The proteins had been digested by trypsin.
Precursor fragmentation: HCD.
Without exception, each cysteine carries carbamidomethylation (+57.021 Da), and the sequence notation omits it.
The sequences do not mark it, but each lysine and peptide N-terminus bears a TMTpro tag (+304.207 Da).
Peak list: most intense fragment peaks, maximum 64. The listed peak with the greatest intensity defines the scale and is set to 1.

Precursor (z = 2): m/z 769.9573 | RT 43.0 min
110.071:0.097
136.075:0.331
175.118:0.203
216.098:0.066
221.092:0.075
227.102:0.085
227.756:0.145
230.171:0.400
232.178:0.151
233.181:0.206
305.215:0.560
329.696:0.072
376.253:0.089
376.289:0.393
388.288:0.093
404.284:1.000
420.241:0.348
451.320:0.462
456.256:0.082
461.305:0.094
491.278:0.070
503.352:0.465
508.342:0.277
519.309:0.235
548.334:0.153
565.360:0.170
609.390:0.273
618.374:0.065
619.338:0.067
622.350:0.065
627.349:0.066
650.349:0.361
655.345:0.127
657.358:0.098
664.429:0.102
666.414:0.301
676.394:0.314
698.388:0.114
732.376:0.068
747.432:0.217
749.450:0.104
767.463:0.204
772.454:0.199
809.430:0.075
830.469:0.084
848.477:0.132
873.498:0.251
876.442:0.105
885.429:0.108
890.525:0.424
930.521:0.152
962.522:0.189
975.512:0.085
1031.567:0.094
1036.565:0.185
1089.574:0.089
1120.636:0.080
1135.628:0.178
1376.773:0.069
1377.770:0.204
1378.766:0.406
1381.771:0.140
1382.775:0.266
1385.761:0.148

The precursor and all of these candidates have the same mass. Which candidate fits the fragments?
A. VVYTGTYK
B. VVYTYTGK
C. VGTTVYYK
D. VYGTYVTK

It's B: VVYTYTGK. b and y ions with a match: 9 for A, 13 for B, 4 for C and 3 for D.

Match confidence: 0.99
Fragment ions:
451.320 y1
508.342 y2
609.390 y3
772.454 y4
873.498 y5
1036.565 y6
1135.628 y7
404.284 b1
503.352 b2
666.414 b3
767.463 b4
930.521 b5
1031.567 b6
749.450 b4-H2O
376.289 a1
136.075 imm(Y)
305.215 whole tag